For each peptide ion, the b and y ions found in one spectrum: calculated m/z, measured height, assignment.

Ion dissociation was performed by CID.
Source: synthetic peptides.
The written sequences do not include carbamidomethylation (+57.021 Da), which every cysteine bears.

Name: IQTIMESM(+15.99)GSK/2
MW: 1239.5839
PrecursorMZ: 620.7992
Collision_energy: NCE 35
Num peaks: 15
242.150 23 b2
291.166 3 y3
343.198 10 b3
438.202 15 y4
456.282 6 b4
525.234 10 y5
564.257 8 y10++
587.322 3 b5
654.276 16 y6
716.365 3 b6
785.317 42 y7
898.401 24 y8
950.432 2 b8
999.449 100 y9
1094.486 3 b10

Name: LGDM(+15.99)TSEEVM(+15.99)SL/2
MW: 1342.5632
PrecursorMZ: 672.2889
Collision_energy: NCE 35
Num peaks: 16
219.134 21 y2
286.140 2 b3
366.169 46 y3
433.175 9 b4
465.238 27 y4
534.223 11 b5
594.280 36 y5
621.255 11 b6
723.323 16 y6
750.297 47 b7
810.355 15 y7
879.340 44 b8
911.403 12 y8
978.408 100 b9
1125.444 92 b10
1212.476 13 b11

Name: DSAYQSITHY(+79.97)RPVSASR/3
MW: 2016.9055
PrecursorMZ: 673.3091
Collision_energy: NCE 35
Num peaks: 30
203.066 1 b2
210.614 1 y4++
262.151 1 y2
274.103 6 b3
333.188 1 y3
386.725 1 y7++
420.220 7 y4
437.167 5 b4
502.228 2 b9++
508.240 23 y8++
519.289 1 y5
565.225 4 b5
576.769 28 y9++
616.341 16 y6
627.293 56 y10++
652.257 6 b6
683.835 16 y11++
701.793 7 b11++
727.351 100 y12++
765.341 3 b7
791.380 6 y13++
799.854 2 b13++
843.370 2 b14++
866.389 2 b8
872.912 39 y14++
878.888 4 b15++
908.431 22 y15++
922.404 4 b16++
1003.448 2 b9
1015.472 2 y8

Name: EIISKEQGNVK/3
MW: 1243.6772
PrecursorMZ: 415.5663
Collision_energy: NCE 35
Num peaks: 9
273.156 2 y5++
337.677 37 y6++
401.725 15 y7++
417.246 2 y4
445.241 100 y8++
501.783 38 y9++
545.304 3 y5
549.793 3 b10++
558.325 22 y10++

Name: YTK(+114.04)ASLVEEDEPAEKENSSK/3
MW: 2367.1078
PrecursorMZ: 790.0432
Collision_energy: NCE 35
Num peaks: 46
254.132 1 b3++
265.118 3 b2
321.177 3 y3
346.682 3 y6++
411.204 1 y7++
435.220 8 y4
446.722 2 y8++
495.249 41 y9++
503.764 2 b8++
507.256 24 b3
559.770 32 y10++
564.262 10 y5
568.285 2 b9++
578.293 16 b4
617.283 12 y11++
625.799 3 b10++
665.325 5 b5
681.805 15 y12++
690.320 4 b11++
692.357 13 y6
746.326 28 y13++
774.365 2 b13++
778.409 40 b6
795.860 7 y14++
821.400 8 y7
838.886 1 b14++
852.402 25 y15++
877.478 12 b7
892.437 9 y8
895.918 60 y16++
931.437 100 y17++
967.455 2 b16++
989.490 49 y9
1006.520 4 b8
1024.476 4 b17++
1052.506 34 y18++
1067.992 2 b18++
1103.030 8 y19++
1111.508 3 b19++
1118.532 10 y10
1135.563 3 b9
1233.559 9 y11
1250.590 8 b10
1362.602 7 y12
1379.633 7 b11
1491.645 3 y13

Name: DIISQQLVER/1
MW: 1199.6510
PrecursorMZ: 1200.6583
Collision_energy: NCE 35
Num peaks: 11
516.314 2 y4
557.293 1 b5
644.373 2 y5
685.352 5 b6
772.431 2 y6
798.436 6 b7
859.463 3 y7
897.504 2 b8
972.547 3 y8
1026.547 1 b9
1085.631 100 y9

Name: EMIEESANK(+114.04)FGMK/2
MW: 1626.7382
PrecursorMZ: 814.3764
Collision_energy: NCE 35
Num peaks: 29
261.090 14 b2
278.153 5 y2
335.175 34 y3
374.174 7 b3
455.234 2 y7++
482.243 47 y4
498.750 4 y8++
503.217 11 b4
563.271 10 y9++
627.793 21 y10++
632.260 11 b5
675.803 13 b11++
684.335 78 y11++
719.292 7 b6
724.381 30 y5
741.324 4 b12++
749.855 9 y12++
790.329 7 b7
838.424 57 y6
904.372 7 b8
909.461 49 y7
996.493 100 y8
1125.536 66 y9
1146.510 19 b9
1254.578 56 y10
1293.578 20 b10
1350.599 7 b11
1367.662 11 y11
1481.640 14 b12

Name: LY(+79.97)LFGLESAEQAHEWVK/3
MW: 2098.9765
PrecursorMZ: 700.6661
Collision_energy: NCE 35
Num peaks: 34
216.634 6 y3++
246.181 3 y2
349.685 1 y5++
357.121 44 b2
385.203 3 y6++
432.261 10 y3
449.233 4 y7++
470.205 31 b3
513.754 5 y8++
549.272 7 y9++
561.303 19 y4
592.788 25 y10++
617.273 19 b4
657.310 24 y11++
674.295 33 b5
713.852 9 y12++
742.362 76 y13++
769.399 15 y6
770.348 10 b13++
787.379 11 b6
815.897 71 y14++
834.869 6 b14++
872.439 100 y15++
897.458 14 y7
916.422 9 b7
927.909 8 b15++
977.443 7 b16++
993.953 16 y16++
1003.454 2 b8
1026.500 9 y8
1074.491 3 b9
1097.537 4 y9
1184.569 5 y10
1313.612 3 y11

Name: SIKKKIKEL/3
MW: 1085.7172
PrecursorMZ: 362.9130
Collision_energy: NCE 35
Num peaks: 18
132.102 4 y1
201.123 8 b2
229.160 1 b4++
261.145 1 y2
293.208 19 b5++
315.713 10 y5++
329.218 1 b3
349.750 4 b6++
379.760 3 y6++
389.239 4 y3
413.797 21 b7++
443.808 100 y7++
457.313 5 b4
478.319 29 b8++
500.350 7 y8++
502.324 9 y4
630.419 3 y5
758.513 2 y6

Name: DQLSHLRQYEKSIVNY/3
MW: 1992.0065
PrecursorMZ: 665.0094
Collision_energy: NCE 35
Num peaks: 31
244.093 10 b2
296.124 8 y2
357.177 3 b3
395.193 2 y3
425.730 5 b7++
444.209 2 b4
489.759 5 b8++
571.291 6 b9++
572.288 4 y9++
581.268 3 b5
595.309 5 y5
635.812 7 b10++
650.338 29 y10++
694.352 5 b6
699.860 7 b11++
706.880 10 y11++
723.404 2 y6
743.376 3 b12++
775.410 21 y12++
799.918 15 b13++
818.926 58 y13++
849.452 100 b14++
850.453 18 b7
852.446 5 y7
875.468 74 y14++
906.474 48 b15++
939.497 16 y15++
1015.509 2 y8
1141.575 2 b9
1143.568 2 y9
1270.617 4 b10

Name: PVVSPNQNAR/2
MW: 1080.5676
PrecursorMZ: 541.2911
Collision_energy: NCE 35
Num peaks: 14
197.128 38 b2
296.197 27 b3
350.180 15 y6++
360.199 3 y3
383.229 19 b4
393.696 3 y7++
443.230 12 y8++
488.258 1 y4
492.765 3 y9++
602.300 2 y5
699.353 65 y6
786.385 100 y7
885.454 94 y8
984.522 3 y9

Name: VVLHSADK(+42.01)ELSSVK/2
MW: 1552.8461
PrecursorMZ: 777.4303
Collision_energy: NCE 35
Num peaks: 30
246.181 1 y2
312.228 1 b3
333.213 4 y3
420.245 9 y4
449.287 15 b4
511.269 4 b9++
533.329 10 y5
536.319 10 b5
553.290 2 y10++
567.811 7 b10++
607.356 5 b6
611.327 2 b11++
621.820 77 y11++
662.372 6 y6
678.362 64 y12++
704.378 3 b13++
722.383 32 b7
727.896 9 y13++
832.477 41 y7
892.489 6 b8
947.504 19 y8
1018.542 36 y9
1021.531 15 b9
1105.573 100 y10
1134.615 13 b10
1221.647 5 b11
1242.632 25 y11
1308.679 2 b12
1355.717 7 y12
1407.748 3 b13